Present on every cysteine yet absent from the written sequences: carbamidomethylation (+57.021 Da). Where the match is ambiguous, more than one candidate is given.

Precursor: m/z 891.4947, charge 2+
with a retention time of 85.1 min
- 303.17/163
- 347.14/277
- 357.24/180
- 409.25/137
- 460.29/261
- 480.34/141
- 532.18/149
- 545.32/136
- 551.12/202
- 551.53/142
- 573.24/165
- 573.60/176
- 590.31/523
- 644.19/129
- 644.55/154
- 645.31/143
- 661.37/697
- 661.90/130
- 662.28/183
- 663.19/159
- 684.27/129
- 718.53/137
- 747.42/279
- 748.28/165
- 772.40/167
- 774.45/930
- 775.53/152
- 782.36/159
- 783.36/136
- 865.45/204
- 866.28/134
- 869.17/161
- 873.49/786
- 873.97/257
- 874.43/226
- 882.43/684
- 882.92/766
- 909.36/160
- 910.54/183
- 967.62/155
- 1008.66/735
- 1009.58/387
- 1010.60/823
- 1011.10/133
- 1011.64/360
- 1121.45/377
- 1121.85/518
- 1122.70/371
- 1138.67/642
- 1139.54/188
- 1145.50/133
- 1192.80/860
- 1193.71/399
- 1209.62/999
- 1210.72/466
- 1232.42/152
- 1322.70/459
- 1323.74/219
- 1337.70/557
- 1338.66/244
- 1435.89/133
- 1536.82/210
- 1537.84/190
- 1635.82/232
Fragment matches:
ion	m/z
b3	347.14
y3-H2O	357.24
b4	460.29
a5	545.32
b5	573.60
y5	590.31
b6	644.55
y6	661.37
y12++	661.90
y13++	718.53
b7	772.40
y7	774.45
y7 isotope	775.53
y8	873.49
parent-H2O++	882.92
b8	909.36
b9	1008.66
b9 isotope	1009.58
y9	1010.60
b10	1121.85
b10 isotope	1122.70
y10	1138.67
y10 isotope	1139.54
b11	1192.80
b11 isotope	1193.71
y11	1209.62
y11 isotope	1210.72
y12	1322.70
y12 isotope	1323.74
y13	1435.89
b14	1536.82
b14 isotope	1537.84
b15	1635.82
Best hit: AFQLLAQHVLASQEVK, 0.99
Mass error: -4.9 ppm
Explained intensity: 67%
Organism: Prymnesium parvum
Neutral mass: 1780.975 Da
Residues whose order the peaks leave open: A1-Q3, S12-E14

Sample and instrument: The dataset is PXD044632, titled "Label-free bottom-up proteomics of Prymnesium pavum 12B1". Organism: Prymnesium parvum. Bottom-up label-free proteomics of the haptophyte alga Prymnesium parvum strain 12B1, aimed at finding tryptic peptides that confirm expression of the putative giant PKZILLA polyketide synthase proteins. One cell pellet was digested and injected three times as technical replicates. Conditions of this sample: strain: 12B1; material: lyophilized cell pellet; extract: tryptic peptides (urea/SDS lysate). The digestion used trypsin. Instrument: Orbitrap Fusion (fragmentation by CID). The fragment scans are low resolution (about ±0.5 m/z).